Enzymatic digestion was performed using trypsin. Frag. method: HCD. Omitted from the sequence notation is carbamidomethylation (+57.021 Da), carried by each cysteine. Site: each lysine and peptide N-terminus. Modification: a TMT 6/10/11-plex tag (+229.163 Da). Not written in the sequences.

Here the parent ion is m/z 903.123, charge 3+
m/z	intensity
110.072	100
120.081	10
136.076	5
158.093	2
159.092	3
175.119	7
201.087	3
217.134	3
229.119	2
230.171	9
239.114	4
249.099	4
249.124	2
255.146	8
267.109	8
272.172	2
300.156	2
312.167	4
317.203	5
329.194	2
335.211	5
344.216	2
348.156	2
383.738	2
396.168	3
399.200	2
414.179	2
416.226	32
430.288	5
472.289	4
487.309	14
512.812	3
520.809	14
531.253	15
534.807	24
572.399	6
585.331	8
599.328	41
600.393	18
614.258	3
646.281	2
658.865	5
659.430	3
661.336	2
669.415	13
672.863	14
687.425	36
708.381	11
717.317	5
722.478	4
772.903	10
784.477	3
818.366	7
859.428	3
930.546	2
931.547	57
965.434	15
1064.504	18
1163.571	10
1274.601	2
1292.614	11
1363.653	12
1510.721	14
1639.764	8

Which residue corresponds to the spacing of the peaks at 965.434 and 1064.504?
Gap 99.070: valine (V), residue mass 99.068.

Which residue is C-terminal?
Residue: arginine (R).

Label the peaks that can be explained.
H immonium 110.072
F immonium 120.081
y1-NH3 158.093
y1 175.119
int AE 201.087
int EV 229.119
tag ion 230.171
int HE-CO 239.114
int HE-H2O 249.099
int FT 249.124
y2-NH3 255.146
int HE 267.109
y2 272.172
int AEV 300.156
y3-NH3 312.167
b1 317.203
y3 329.194
int EFA 348.156
int FHE-H2O 396.168
y4-NH3 399.200
int FHE 414.179
y4 416.226
b2 430.288
b3 487.309
y5 531.253
b8 2+ 534.807
a4 572.399
b9 2+ 599.328
b4 600.393
y6 646.281
a5 659.430
b5-H2O 669.415
b10 2+ 672.863
b5 687.425
b11 2+ 708.381
y7 717.317
b12 2+ 772.903
b6 784.477
y8 818.366
b7 931.547
y9 965.434
y10 1064.504
y11 1163.571
y12-H2O 1274.601
y12 1292.614
y13 1363.653
y14 1510.721
y15 1639.764

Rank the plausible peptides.
SLGISPFHEFAEVVFTAN(deam)DSGPR [99%]

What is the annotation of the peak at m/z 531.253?
m/z 531.253 = y5; the last 5 residues (DSGPR), charge 1+.

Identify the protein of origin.
Transthyretin (TTR, O46375, Bos taurus), residues 101 to 123.

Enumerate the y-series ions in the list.
y1, y2, y3, y4, y5, y6, y7, y8, y9, y10, y11, y12, y13, y14 and y15.